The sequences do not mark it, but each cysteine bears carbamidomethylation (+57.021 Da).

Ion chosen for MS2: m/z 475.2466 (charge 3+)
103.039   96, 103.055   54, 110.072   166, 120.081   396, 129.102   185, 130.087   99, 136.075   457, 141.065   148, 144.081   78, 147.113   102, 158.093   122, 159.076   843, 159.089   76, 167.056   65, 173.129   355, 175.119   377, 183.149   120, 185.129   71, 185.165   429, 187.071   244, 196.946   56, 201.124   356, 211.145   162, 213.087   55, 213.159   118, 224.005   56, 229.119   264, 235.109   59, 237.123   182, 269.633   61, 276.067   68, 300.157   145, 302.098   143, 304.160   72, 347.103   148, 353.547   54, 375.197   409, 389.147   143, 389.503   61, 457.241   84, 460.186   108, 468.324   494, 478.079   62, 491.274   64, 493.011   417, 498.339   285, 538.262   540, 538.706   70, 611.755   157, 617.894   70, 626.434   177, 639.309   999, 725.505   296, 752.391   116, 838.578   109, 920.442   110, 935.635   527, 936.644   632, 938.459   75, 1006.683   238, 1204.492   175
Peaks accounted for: 175.12 -> y1, 304.16 -> y2, 375.20 -> y3, 538.26 -> y4, 269.63 -> y4(2+), 639.31 -> y5, 752.39 -> y6, 938.46 -> y8, 213.16 -> b2, 158.09 -> y1-17, 920.44 -> y8-18, 185.17 -> a2, 300.16 -> DAL internal, 347.10 -> CDA internal, 389.15 -> LCD internal, 460.19 -> LCDA internal, 136.08 -> imm. Y
Best match: LVLCDALTYAER
P(correct): 99%
Modifications: only the fixed ones | Formula: C62H102N16O20S | Calculated mass: 1422.7177 Da | Explained intensity: 34% | Bonds covered: 8 of 11 | Organism: Pseudomonas aeruginosa | Neutral mass: 1422.718 Da

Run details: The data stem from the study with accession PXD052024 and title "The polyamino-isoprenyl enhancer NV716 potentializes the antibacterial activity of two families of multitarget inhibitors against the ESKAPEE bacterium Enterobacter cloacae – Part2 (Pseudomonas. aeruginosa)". Sampled organism(s): Pseudomonas aeruginosa BWHPSA046. Experimental condition: strain: PAO1; material: total cell lysate; extract: streptavidin enrichment of desthiobiotin-clicked proteins. Proteins were cut into peptides with trypsin. Mass spectrometer used: Q Exactive Plus. Charge deconvolution was applied to those fragments whose charge was readable.